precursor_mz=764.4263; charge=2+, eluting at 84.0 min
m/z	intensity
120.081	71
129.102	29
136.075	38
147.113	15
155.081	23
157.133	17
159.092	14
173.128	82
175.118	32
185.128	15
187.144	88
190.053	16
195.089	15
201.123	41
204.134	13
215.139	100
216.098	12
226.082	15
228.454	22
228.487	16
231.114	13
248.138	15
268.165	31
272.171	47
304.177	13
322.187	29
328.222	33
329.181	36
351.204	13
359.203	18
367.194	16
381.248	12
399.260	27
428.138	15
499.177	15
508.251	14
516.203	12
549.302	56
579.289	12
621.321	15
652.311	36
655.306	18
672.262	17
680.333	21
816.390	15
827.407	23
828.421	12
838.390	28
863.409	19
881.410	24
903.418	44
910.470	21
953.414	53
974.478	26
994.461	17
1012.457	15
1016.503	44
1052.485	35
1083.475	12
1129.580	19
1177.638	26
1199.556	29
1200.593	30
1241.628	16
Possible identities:
1. TLLAILSSSQFYGK	secure
Molecular formula: C71H114N16O21
Theoretical neutral mass: 1526.8344 Da
Precursor error: +2.4 ppm
Bond coverage: 9 of 13
Species: Homo sapiens
Neutral mass: 1526.838 Da
Order taken from the database: T1-L2, S8-F11
Labelled peaks:
b2: 215.139
a2: 187.144
F immonium: 120.081
y8: 903.418
y9: 1016.503
Y immonium: 136.075
b3: 328.222
y1-H2O: 129.102
b4: 399.260
y10: 1129.580
y3: 367.194
y1: 147.113
y7: 816.390
y2: 204.134
b4-H2O: 381.248
Further peaks fit a co-eluting peptide: SIQFVDWCPTGFK, charge 2, m/z 764.37; its peaks: b2 201.123, b3 329.181, y3 351.204, y5 549.302, y6 652.311, y7 838.390, y8 953.414, y9 1052.485, y10 1199.556

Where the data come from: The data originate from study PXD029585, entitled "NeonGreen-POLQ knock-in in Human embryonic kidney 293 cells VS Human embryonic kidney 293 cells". Taxon: Homo sapiens. Sample conditions: strain: HEK-293T; material: nuclear extract; extract: mNeonGreen-Trap immunoprecipitation. Digest: trypsin. MS2 spectra: HCD, acquired on Orbitrap Exploris 480.